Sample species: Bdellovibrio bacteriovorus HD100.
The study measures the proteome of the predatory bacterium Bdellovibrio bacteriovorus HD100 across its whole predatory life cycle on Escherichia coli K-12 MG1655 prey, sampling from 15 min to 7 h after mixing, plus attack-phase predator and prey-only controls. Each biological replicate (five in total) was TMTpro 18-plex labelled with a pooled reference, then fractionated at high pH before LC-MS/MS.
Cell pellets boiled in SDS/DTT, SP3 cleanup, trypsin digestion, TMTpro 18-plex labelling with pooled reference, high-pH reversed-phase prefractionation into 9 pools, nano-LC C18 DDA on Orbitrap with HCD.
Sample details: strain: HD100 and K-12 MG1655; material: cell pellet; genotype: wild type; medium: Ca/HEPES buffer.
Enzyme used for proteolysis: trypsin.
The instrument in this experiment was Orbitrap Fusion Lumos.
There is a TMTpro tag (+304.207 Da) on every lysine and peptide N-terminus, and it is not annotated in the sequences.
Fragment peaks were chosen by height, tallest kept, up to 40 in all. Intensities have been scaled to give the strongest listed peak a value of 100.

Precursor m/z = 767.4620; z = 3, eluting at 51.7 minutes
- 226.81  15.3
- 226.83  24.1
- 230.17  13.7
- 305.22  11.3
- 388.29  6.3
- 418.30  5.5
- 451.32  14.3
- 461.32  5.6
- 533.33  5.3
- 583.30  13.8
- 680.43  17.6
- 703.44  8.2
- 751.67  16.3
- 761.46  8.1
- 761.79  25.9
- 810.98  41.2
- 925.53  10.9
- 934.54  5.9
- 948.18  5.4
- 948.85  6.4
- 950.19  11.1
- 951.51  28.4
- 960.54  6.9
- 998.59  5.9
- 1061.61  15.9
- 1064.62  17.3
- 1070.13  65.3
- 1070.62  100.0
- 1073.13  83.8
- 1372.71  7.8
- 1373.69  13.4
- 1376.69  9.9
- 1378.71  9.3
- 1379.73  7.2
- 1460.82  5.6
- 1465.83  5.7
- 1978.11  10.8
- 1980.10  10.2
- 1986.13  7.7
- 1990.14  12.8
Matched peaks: y1 +K (451.32) | y3 +TQ (680.43) | b1 +R (461.32) | b3 +LE (703.44) | b5 +QE (960.54) | b8 2+ +IKD (810.98) | b10 2+ +TQ (925.53) | precursor-H2O 3+ (761.46) | precursor-NH3 3+ (761.79) | cleaved tag (305.22)
Putative peptide: RLEQEIKDTQK
Reliability: confident, 99%
Matched intensity: 22%; Bond coverage: 5 of 10; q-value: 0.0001; Organism: Bdellovibrio bacteriovorus; Neutral mass: 2299.364 Da; Residues whose order the peaks leave open: L2-E3, Q4-E5, I6-D8, T9-Q10